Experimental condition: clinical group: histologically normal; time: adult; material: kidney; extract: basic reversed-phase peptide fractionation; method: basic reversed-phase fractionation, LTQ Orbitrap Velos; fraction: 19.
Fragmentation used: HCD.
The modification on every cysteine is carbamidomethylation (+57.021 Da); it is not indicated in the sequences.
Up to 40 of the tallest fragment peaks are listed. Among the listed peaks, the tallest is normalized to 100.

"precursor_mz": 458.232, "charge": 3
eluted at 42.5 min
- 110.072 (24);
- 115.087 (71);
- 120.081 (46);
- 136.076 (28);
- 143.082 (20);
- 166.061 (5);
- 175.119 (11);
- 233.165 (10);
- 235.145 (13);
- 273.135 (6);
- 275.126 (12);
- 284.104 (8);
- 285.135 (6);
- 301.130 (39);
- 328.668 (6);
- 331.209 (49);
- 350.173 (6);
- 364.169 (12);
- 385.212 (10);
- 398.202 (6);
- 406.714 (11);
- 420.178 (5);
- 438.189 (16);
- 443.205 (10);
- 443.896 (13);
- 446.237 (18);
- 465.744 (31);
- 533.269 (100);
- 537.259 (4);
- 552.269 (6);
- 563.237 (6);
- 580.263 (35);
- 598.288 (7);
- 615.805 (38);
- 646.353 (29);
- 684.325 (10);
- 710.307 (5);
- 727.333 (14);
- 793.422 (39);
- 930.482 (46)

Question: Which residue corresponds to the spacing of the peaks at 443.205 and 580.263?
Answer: The two peaks differ by 137.058; this matches histidine (H), residue mass 137.059.

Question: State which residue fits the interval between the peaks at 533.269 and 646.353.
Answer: Difference 113.084, in line with leucine or isoleucine (L/I) (residue mass 113.084).

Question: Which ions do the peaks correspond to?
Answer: {"y1 +R": 175.119, "y3 +GV": 331.209, "y4 +D": 446.237, "y5 +S": 533.269, "y6 +I": 646.353, "y7 +F": 793.422, "y8 +H": 930.482, "y8++": 465.744, "y10++ +YH": 615.805, "b1 +[Carbamyl]-V": 143.082, "b3 +YH": 443.205, "b4 +H": 580.263, "b5 +F": 727.333, "b5++": 364.169, "a1": 115.087, "a4": 552.269, "YH-CO internal": 273.135, "HH internal": 275.126, "HF internal": 285.135, "YH internal": 301.130, "YHH internal": 438.189, "imm(H)": 110.072, "imm(F)": 120.081, "imm(Y)": 136.076}

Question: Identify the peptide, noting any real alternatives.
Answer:
1. [Carbamyl]-VYHHFISDGVR [very high, 99%]